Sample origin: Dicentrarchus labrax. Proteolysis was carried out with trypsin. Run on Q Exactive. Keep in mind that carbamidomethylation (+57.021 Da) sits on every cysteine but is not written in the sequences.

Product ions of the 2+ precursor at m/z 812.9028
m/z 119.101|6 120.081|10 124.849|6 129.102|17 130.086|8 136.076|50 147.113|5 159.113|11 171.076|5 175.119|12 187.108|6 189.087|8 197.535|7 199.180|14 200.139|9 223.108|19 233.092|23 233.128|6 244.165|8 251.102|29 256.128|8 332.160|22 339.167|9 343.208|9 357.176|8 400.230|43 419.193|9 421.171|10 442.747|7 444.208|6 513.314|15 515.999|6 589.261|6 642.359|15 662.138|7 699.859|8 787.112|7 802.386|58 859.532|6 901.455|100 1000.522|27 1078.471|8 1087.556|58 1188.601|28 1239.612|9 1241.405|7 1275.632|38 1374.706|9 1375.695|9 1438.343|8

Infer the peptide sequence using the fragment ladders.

The precursor at m/z 812.9028 with charge 2+ has a neutral mass of 1623.791 Da.

y ions in order from the C-terminus, measured from water plus a proton (19.018):
y1 175.119: +156.101 = R
y3 343.208: +168.089 = a gap that may be A + P (this step gives no order)
y4 400.230: +57.022 = G
y5 513.314: +113.084 = L/I
y6 642.359: +129.045 = E
y7 802.386: +160.027 = C(+57.02)
y8 901.455: +99.069 = V
y9 1000.522: +99.067 = V
y10 1087.556: +87.034 = S
y11 1188.601: +101.045 = T
y12 1275.632: +87.031 = S
y13 1374.706: +99.074 = V
Final y -> MH+: 250.09 = a gap that may be S + Y (this step gives no order)

The steps fix <250.09>VSTSVVCELG<168.089>R, where a mass stands for residues that they leave open. Read L as L or I.

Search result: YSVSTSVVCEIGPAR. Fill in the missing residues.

Gap 250.09 -> YS (250.095)
Gap 168.089 -> PA (168.090)
Peptide mass: 1623.793 Da (calculated).

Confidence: very strong
Explained peaks:
901.46: y8
1087.56: y10
802.39: y7
136.08: imm Y
400.23: y4
1275.63: y12
251.10: b2
1188.60: y11
1000.52: y9
233.09: b2-H2O
332.16: b3-H2O
223.11: a2
513.31: y5
642.36: y6
175.12: y1
159.11: int. SV-CO
1374.71: y13
343.21: y3
419.19: b4-H2O
189.09: int. ST
187.11: int. SV
171.08: int. ST-H2O